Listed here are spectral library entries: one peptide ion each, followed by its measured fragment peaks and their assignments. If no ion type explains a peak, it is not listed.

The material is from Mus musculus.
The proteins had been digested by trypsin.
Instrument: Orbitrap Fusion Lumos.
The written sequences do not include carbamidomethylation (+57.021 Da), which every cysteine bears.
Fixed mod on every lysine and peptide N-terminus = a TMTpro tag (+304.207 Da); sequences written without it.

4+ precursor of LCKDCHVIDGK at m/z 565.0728
<pre>
110.072,999 imm H
298.097,63 CH internal
305.216,133 whole tag
390.305,29 a1
418.301,127 b1
451.325,98 y1
505.822,122 b3^2
508.346,244 y2
548.336,60 KD internal
563.336,558 b4^2
623.374,296 y3
643.350,622 b5^2
711.882,94 b6^2
736.457,260 y4
835.526,61 y5
</pre>
Reliability: 99%

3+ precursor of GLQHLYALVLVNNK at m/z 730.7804
<pre>
101.071,151 imm Q
110.072,999 imm H
136.076,207 imm Y
305.215,289 whole tag
370.724,427 b4^2
427.267,238 b5^2
451.323,517 y1
475.323,169 b2
508.801,207 b6^2
544.316,187 b7^2
565.367,85 y2
600.854,65 b8^2
603.378,321 b3
679.404,148 y3
740.443,92 b4
778.489,65 y4
</pre>
Reliability: 99%

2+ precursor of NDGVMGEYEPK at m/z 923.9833
<pre>
305.217,180 whole tag
451.322,142 y1
534.288,236 b2
548.376,999 y2
591.310,219 b3
690.377,316 b4
821.419,253 b5
878.451,118 b6
915.479,98 parent-NH3^2
1007.488,318 b7
1170.556,112 b8
1299.597,191 b9
</pre>
Reliability: 99%

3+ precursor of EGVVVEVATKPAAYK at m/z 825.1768
<pre>
136.076,343 imm Y
305.215,624 whole tag
406.265,629 a1
434.257,406 b1
451.322,636 y1
491.284,383 b2
590.349,564 b3
614.385,322 y2
685.413,212 y3
689.415,587 b4
788.488,448 b5
853.518,999 y5
917.524,406 b6
</pre>
Reliability: 90%